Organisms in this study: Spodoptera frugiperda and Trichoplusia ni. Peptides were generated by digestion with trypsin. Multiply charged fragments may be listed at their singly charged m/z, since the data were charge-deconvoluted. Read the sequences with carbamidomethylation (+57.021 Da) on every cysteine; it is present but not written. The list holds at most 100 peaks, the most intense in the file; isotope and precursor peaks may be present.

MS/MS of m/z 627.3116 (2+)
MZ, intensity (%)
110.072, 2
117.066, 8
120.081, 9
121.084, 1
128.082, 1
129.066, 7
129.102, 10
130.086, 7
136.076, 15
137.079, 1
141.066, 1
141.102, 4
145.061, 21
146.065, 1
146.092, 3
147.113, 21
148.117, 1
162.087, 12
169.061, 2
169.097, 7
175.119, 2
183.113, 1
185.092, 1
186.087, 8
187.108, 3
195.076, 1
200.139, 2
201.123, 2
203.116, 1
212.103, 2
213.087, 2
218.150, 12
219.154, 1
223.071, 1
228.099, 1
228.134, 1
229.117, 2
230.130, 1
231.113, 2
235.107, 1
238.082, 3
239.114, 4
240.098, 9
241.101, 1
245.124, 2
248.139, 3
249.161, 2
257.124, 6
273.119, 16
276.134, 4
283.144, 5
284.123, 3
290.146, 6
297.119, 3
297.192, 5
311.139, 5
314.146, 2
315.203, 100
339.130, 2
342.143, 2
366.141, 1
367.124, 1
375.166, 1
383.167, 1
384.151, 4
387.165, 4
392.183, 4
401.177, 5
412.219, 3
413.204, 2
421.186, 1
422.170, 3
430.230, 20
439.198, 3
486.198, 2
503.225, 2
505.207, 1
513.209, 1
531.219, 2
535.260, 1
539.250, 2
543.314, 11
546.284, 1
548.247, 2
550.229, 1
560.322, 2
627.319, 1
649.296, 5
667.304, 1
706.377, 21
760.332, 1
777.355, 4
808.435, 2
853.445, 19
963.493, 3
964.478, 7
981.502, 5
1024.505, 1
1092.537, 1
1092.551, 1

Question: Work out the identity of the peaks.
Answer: 147.113: y1 +K | 218.150: y2 +A | 315.203: y3 +P | 430.230: y4 +D | 543.314: y5 +I | 706.377: y6 +Y | 853.445: y7 +F | 981.502: y8 +Q | 145.061: b2 +SG | 273.119: b3 +Q | 401.177: b4 +Q | 548.247: b5 +F | 129.102: y1-H2O | 130.086: y1-NH3 | 200.139: y2-H2O | 201.123: y2-NH3 | 297.192: y3-H2O | 412.219: y4-H2O | 413.204: y4-NH3 | 963.493: y8-H2O | 964.478: y8-NH3 | 1092.537: y9-NH3 | 546.284: y9-H2O²⁺ | 383.167: b4-H2O | 384.151: b4-NH3 | 531.219: b5-NH3 | 117.066: a2 | 245.124: a3 | 141.102: internal-PA-CO | 169.097: internal-PA | 185.092: internal-DP-CO | 186.087: internal-GQ | 213.087: internal-DP | 229.117: internal-ID | 248.139: internal-QF-CO | 257.124: internal-QQ | 276.134: internal-QF | 283.144: internal-FY-CO | 284.123: internal-DPA | 311.139: internal-FY | 314.146: internal-GQQ | 392.183: internal-YID | 439.198: internal-QFY | 539.250: internal-FYID | 120.081: F immonium | 136.076: Y immonium | 121.084: F immonium M+1 | 137.079: Y immonium M+1 | 146.065: b2 M+1 | 148.117: y1 M+1 | 219.154: y2 M+1

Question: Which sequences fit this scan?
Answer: SGQQFYIDPAK
Confidence: 0.99

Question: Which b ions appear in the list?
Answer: b2, b3, b4 and b5.

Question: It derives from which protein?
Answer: H/ACA ribonucleoprotein complex subunit (LOC118273246, A0A9R0EN38, Spodoptera frugiperda), residues 136 to 146 (shared; other genes: 1).

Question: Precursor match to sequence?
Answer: Compared with the calculated m/z (627.3117), the error amounts to -0.1 ppm.